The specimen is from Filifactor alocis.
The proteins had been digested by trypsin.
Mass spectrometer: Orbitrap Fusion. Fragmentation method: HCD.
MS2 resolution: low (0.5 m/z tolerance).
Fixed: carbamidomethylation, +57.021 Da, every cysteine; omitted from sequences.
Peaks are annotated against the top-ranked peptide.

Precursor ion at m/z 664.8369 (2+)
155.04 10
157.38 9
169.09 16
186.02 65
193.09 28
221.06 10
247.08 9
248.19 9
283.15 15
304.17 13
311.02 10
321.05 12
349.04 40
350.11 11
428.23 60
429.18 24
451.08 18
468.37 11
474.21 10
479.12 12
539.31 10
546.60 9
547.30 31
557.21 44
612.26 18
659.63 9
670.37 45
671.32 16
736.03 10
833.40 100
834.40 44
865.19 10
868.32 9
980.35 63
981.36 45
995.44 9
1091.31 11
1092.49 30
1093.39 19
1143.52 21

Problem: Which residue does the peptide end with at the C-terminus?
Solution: Arginine, symbol R.

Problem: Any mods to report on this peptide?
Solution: None to report.

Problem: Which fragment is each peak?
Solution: 169.09 = b(2)-NH3; 186.02 = b(2); 321.05 = a(3); 349.04 = b(3); 350.11 = b(3) isotope; 428.23 = y(4); 479.12 = b(4)-NH3; 539.31 = y(5)-H2O; 557.21 = y(5); 670.37 = y(6); 671.32 = y(6) isotope; 833.40 = y(7); 834.40 = y(7) isotope; 980.35 = y(8) or b(8)-H2O; 1143.52 = y(9)

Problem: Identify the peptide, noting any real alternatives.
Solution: ANYFYIEPGVR (0.99)

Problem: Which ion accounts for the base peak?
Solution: You are looking at y(7) at m/z 833.40, which corresponds to the last 7 residues (YIEPGVR), charge 1+.

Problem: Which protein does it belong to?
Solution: Acetylornithine aminotransferase (argD, D6GTY0), residues 80 to 90.

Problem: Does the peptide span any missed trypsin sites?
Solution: No missed cleavages.

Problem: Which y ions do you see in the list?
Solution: y4, y5, y6, y7 and y9.